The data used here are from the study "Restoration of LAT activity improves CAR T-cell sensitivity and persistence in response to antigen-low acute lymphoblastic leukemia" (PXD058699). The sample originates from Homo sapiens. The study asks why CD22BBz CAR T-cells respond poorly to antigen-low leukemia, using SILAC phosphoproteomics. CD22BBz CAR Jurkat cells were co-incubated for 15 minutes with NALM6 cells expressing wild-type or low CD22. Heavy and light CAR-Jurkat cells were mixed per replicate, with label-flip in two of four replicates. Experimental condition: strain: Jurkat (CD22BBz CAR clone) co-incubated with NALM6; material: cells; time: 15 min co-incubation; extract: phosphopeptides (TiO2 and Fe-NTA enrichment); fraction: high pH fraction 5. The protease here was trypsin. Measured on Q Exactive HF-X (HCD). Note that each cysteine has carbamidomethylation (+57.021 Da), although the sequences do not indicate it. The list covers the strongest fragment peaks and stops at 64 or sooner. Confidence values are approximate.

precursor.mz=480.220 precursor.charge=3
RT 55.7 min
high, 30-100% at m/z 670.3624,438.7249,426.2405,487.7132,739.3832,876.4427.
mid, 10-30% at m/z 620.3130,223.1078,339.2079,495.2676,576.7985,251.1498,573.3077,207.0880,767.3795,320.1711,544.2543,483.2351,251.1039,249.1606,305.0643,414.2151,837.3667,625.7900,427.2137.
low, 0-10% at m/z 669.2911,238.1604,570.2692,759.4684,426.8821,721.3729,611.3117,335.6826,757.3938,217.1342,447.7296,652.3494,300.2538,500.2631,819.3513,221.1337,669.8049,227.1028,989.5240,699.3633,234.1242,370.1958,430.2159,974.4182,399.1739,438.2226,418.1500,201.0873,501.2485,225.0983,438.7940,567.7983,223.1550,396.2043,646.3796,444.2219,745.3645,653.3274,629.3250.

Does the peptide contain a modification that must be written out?
Yes; phosphorylation on S6 and a heavy SILAC label on R12.

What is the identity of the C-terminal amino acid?
R, arginine.

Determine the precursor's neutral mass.
1437.638 Da, from (m/z − 1.00728) × 3.

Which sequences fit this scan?
  TSYLHS[Phospho]PFSTGR[Label:13C(6)] (secure, 99%)

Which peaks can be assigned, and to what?
y2	238.1604
y3	339.2079
y4	426.2405
y5	573.3077
y6	670.3624
y6++	335.6826
y7	837.3667
y8	974.4182
y8++	487.7132
y9++	544.2543
y10++	625.7900
y2-NH3	221.1337
y6-H2O	652.3494
y7-H3PO4	739.3832
y7-H2O	819.3513
y7-H3PO4++	370.1958
y8-H3PO4	876.4427
y8-H3PO4++	438.7249
y9-H3PO4	989.5240
y9-H3PO4++	495.2676
y10-H3PO4++	576.7985
y11-H3PO4++	620.3130
SY-CO internal	223.1078
LH-CO internal	223.1550
SY internal	251.1039
LH internal	251.1498
HS[Phospho] internal	305.0643
YLH internal	414.2151
LHS[Phospho] internal	418.1500
SYLH internal	501.2485